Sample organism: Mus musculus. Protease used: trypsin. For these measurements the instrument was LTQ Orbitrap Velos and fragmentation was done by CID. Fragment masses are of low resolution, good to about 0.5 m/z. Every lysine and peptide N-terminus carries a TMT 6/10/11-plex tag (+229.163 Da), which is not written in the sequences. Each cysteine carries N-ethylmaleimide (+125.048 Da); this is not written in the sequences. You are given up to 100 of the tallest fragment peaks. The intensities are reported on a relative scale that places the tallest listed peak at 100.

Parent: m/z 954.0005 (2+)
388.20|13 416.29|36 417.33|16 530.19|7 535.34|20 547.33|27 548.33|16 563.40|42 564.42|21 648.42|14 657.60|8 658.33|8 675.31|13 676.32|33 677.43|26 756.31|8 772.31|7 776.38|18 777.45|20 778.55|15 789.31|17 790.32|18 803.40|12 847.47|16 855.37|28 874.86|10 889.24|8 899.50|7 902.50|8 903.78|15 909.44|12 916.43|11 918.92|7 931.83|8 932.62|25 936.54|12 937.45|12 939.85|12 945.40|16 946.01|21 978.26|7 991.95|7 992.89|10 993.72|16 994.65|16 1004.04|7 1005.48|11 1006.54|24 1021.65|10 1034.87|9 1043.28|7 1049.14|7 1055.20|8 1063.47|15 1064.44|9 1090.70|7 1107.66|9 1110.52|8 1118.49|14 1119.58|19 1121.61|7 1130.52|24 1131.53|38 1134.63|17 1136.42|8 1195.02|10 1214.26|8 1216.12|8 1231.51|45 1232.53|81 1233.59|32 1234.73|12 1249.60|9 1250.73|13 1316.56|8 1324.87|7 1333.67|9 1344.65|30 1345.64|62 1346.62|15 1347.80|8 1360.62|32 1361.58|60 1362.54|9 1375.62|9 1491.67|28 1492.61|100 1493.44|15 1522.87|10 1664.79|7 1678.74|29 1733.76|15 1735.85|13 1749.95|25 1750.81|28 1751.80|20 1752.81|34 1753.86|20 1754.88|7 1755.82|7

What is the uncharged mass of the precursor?
Using (m/z − 1.00728) × 2, the mass is 1905.986 Da.

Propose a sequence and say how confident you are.
  WFLTCINQPQFR (0.99)

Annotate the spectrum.
388.20 a1; 416.29 b1; 530.19 y4-NH3; 535.34 a2; 547.33 y4; 563.40 b2; 564.42 b2 isotope; 648.42 a3; 675.31 y5; 676.32 b3; 772.31 y6-NH3; 777.45 b4; 789.31 y6; 902.50 y7; 1005.48 b5; 1118.49 b6; 1130.52 y8; 1231.51 y9; 1232.53 b7; 1233.59 b7 isotope; 1344.65 y10; 1360.62 b8; 1491.67 y11

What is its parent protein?
Elongation factor 1-gamma (Eef1g, Q9D8N0), residues 190 to 201.

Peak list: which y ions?
y4, y5, y6, y7, y8, y9, y10 and y11.

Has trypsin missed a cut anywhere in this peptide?
None.

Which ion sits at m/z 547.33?
The signal at m/z 547.33 corresponds to y4, namely the last 4 residues (PQFR), charge 1+.